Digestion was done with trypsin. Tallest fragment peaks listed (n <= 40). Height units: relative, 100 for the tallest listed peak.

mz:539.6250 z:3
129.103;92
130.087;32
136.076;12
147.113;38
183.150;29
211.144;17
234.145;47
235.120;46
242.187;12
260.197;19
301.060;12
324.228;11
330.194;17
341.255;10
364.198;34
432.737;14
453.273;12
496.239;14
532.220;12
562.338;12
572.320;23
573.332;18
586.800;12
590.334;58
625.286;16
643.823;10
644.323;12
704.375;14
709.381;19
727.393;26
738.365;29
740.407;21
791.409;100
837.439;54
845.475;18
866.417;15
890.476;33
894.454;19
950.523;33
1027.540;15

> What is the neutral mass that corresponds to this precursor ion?
In daltons, 1615.853, from (m/z − 1.00728) × 3.

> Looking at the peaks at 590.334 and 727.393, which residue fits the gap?
That is a gap of 137.059, so it matches histidine (H) (residue mass 137.059).

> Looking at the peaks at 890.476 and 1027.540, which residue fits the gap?
Observed 137.064, residue mass 137.059, matched to histidine (H).

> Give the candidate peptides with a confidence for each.
HPLLEHVSMQNALK
Confidence: near certain, 99%
Next best: none close

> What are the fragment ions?
129.103: y1-H2O
130.087: y1-NH3
147.113: y1
183.150: internal PL-CO
211.144: internal PL
235.120: b2
260.197: y2
324.228: internal PLL
330.194: b3-H2O
364.198: b6^2+
453.273: internal PLLE
562.338: a5
572.320: b5-H2O
573.332: y5
586.800: b10^2+
590.334: b5
643.823: b11^2+
644.323: b11^2+ isotope
704.375: y6
709.381: b6-H2O
727.393: b6
740.407: y13^2+
791.409: y7
890.476: y8
1027.540: y9
Probable co-eluting peptide: KLVIEFDSK/2 at m/z 539.81, with y2 234.145, b2 242.187, b3 341.255, y4 496.239, y5 625.286, y6 738.365, y7 837.439, b7 845.475, y8 950.523